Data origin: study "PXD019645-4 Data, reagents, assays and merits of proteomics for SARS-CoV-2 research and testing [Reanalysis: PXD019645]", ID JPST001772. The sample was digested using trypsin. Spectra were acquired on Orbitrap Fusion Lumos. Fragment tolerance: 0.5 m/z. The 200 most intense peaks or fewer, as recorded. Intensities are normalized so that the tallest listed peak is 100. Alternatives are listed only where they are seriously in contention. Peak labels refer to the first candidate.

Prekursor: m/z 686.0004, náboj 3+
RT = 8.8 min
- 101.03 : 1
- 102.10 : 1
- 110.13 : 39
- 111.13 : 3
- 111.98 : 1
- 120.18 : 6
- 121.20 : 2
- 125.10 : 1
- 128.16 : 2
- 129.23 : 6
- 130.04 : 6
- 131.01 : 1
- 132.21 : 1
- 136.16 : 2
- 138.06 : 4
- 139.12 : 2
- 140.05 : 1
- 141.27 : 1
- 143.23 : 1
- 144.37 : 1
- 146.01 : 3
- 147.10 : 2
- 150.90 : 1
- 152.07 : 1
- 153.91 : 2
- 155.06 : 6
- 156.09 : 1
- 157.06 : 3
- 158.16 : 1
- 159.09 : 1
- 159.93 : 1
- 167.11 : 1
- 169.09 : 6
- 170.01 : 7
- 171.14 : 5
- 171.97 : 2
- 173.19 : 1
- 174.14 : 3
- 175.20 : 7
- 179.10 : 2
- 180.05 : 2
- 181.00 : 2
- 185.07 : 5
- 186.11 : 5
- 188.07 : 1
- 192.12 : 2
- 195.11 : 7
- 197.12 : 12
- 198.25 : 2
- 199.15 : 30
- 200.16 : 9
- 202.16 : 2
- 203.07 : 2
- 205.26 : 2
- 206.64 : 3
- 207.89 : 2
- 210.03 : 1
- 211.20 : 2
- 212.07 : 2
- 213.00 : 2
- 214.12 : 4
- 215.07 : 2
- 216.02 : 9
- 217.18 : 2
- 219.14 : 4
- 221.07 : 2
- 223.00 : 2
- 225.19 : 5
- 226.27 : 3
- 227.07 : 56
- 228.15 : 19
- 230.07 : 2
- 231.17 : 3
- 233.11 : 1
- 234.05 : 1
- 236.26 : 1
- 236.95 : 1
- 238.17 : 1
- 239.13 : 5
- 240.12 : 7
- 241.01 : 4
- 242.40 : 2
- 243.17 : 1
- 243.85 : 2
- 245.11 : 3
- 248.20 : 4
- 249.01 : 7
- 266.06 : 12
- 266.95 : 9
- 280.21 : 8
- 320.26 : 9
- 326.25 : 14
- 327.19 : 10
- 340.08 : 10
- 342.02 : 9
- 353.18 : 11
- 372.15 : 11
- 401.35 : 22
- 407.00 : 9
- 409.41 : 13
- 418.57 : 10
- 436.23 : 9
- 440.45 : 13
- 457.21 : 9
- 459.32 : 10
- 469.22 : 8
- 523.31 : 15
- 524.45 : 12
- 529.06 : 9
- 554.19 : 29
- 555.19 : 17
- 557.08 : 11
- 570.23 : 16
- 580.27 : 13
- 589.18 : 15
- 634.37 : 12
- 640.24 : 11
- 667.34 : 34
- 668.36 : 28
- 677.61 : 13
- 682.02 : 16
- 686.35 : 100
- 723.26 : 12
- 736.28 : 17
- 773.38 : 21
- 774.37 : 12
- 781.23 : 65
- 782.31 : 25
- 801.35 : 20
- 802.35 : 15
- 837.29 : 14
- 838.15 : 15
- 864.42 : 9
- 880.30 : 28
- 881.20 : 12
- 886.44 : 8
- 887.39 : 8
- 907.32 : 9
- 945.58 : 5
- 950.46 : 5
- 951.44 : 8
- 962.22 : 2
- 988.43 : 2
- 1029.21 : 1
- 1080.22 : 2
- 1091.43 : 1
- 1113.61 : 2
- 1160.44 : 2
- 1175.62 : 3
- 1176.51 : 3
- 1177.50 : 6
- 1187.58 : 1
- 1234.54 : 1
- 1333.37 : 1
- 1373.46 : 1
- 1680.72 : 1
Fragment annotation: 175.20 (y1 +R), 205.26 (y3²⁺ +M[Oxidation]S), 523.31 (y4 +N), 723.26 (y6 +SI), 837.29 (y7 +N), 950.46 (y8 +L), 589.18 (y10²⁺ +PE), 266.06 (b2 +HQ), 353.18 (b3 +S), 554.19 (b5 +SN), 781.23 (b7 +LN), 880.30 (b8 +V), 157.06 (y1-H2O), 245.11 (y2-NH3), 249.01 (b2-NH3), 667.34 (b6 or b12²⁺), 110.13 (imm. H), 782.31 (b7 isotope), 881.20 (b8 isotope)
Peptide call: HQSSNLNVPELNSINM[Oxidation]SR, probability 0.99
Modified residues: oxidation on M16
Precursor mass error: -0.5 ppm
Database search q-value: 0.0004
Observed mass: 2054.979 Da
Order taken from the database: H1-Q2, S4-N5, L6-N7, P9-E10, S13-I14, M16-S17